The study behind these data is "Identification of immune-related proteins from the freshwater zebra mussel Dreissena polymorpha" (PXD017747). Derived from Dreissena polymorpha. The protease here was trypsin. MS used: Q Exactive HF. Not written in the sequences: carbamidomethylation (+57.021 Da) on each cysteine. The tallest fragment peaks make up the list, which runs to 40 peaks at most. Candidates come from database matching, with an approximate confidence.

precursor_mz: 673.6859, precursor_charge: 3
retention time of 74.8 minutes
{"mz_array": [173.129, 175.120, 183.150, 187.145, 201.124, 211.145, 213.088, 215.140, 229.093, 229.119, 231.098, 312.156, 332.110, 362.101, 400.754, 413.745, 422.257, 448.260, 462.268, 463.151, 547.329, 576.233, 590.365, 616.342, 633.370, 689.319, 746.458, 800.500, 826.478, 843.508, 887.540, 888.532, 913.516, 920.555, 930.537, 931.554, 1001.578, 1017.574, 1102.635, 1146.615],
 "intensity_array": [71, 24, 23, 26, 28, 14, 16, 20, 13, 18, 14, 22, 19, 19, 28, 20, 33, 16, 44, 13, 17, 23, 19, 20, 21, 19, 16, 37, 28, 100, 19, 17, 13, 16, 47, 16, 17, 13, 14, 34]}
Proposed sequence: LTDDMIVETASPLK(carb)SSIR
Confidence: probable, 90%
Modified residues: carbamylation on K14 | Chemical formula: C85H147N23O31S | Theoretical neutral mass: 2018.0354 Da | Precursor error: +0.2 ppm | Share of listed intensity explained: 75% | Bonds covered: 12 of 17 | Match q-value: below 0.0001
Peak labels: y7 at 843.508, int(SI-CO) at 173.129, y8 at 930.537, y4 at 462.268, y7 2+ at 422.257, int(SI) at 201.124, y7-NH3 at 826.478, a2 at 187.145, y1 at 175.120, int(PL-CO) at 183.150, b5 at 576.233, b3-H2O at 312.156, y5 at 633.370, b2 at 215.140, y7-NH3 2+ at 413.745, y11 2+ at 616.342, int(TDD) at 332.110, b6 at 689.319, int(DDM) at 362.101, int(VE) at 229.119, y9 at 1001.578, y6 at 746.458, int(ET-H2O) at 213.088, y10 at 1102.635, int(ET) at 231.098, int(PL) at 211.145, y8-NH3 at 913.516, int(TDDM) at 463.151